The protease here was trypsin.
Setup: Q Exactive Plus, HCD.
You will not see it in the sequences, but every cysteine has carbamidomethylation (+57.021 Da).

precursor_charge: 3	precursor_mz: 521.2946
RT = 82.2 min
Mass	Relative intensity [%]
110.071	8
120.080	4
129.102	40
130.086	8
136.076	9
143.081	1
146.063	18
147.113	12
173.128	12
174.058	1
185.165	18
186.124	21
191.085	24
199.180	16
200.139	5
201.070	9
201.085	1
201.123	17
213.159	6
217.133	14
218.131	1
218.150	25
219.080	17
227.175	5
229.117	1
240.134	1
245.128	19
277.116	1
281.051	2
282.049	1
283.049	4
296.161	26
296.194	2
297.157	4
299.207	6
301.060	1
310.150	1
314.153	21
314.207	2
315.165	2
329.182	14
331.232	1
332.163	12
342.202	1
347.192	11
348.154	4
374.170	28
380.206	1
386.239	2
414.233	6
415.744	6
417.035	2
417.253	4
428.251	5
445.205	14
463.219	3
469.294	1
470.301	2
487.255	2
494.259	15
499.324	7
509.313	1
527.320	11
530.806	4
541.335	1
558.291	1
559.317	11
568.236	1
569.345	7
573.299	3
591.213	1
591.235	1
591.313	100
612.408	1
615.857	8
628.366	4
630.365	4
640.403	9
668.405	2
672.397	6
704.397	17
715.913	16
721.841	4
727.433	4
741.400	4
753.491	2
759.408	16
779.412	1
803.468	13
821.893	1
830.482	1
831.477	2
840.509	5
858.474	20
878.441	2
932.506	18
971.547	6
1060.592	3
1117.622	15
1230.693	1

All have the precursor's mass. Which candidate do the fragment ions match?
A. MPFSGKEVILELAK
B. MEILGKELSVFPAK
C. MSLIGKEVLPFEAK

C. The counts of b and y ions that match are 4 for A, 5 for B and 23 for C.

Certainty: 99%
Ions assigned: 120.08 [imm. F], 129.10 [y1-H2O], 130.09 [y1-NH3], 147.11 [y1], 185.17 [internal VL-CO], 186.12 [internal GK], 191.09 [a2], 199.18 [internal LI-CO], 200.14 [y2-H2O], 201.07 [b2-H2O], 201.09 [internal EA], 201.12 [y2-NH3], 213.16 [internal VL], 217.13 [internal PF-CO], 218.15 [y2], 219.08 [b2], 227.18 [internal LI], 229.12 [internal EV], 245.13 [internal PF], 277.12 [internal FE], 296.16 [y5^2], 296.19 [internal SLI-H2O], 297.16 [internal GKE-H2O], 299.21 [internal IGK], 314.15 [b3-H2O], 314.21 [internal SLI], 315.17 [internal GKE], 329.18 [y3-H2O], 332.16 [b3], 342.20 [internal EVL], 347.19 [y3], 348.15 [internal FEA], 374.17 [internal PFE], 380.21 [b7^2], 414.23 [internal GKEV], 428.25 [internal IGKE], 445.21 [internal PFEA], 487.26 [internal LPFE], 494.26 [y4], 530.81 [y9^2], 559.32 [y10^2], 573.30 [y5-H2O], 591.31 [y5], 615.86 [y11^2], 630.37 [b6], 672.40 [y12^2], 704.40 [y6], 715.91 [y13^2], 741.40 [b7-H2O], 759.41 [b7], 803.47 [y7], 830.48 [a8], 858.47 [b8], 932.51 [y8], 971.55 [b9], 1060.59 [y9], 1117.62 [y10]